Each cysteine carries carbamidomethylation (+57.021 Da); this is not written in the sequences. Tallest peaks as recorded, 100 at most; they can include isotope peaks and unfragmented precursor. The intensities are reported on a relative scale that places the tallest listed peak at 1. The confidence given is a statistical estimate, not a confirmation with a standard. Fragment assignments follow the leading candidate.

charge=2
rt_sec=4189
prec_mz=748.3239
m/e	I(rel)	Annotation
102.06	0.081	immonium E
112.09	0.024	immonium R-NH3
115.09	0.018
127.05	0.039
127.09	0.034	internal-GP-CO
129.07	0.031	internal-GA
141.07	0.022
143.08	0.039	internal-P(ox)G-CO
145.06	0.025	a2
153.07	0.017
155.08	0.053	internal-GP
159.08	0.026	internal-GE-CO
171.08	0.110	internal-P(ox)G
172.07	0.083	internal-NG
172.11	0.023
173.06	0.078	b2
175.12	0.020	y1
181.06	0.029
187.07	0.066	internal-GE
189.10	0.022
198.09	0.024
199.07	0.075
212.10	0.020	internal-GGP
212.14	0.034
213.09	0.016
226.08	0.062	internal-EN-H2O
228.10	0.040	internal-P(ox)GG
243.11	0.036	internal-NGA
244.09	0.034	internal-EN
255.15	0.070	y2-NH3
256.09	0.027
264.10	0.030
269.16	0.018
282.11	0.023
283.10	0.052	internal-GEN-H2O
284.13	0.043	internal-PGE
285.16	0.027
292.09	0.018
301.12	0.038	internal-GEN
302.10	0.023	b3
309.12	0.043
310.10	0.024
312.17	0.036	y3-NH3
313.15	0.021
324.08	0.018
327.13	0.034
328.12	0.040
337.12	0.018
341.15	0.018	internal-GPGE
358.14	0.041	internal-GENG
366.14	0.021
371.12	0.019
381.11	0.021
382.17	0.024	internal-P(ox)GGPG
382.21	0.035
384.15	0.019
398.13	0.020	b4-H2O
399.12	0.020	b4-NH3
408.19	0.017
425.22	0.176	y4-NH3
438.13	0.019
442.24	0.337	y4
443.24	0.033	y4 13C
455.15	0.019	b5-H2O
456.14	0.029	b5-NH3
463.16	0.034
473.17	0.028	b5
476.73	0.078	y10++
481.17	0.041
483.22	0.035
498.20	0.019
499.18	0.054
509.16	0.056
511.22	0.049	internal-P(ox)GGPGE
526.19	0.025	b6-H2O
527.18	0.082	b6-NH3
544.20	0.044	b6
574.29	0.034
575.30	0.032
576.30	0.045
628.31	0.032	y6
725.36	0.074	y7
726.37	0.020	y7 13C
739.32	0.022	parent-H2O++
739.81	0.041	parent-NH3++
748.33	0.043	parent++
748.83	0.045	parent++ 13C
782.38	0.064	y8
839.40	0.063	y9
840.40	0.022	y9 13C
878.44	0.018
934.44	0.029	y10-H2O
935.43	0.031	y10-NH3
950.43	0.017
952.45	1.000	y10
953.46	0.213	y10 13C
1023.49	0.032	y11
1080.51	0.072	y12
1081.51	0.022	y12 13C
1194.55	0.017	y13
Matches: {"DGENGAP(ox)GGPGEP(ox)GPR": "fairly high"}
Chemical formula: C59H90N20O26 | Precursor mass error: -0.2 ppm | Matched intensity: 77% | Bonds covered: 11 of 15 | Order taken from the database: D1-G2, G11-E12, P13-P15

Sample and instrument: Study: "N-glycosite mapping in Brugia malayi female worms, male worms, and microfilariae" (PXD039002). Biological source: Brugia malayi. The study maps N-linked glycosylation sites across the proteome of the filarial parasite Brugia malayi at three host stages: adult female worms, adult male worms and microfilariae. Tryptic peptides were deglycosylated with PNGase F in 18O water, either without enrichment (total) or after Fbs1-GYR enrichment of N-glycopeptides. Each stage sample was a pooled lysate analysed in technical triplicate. The protease used was trypsin. Instrument: Q Exactive.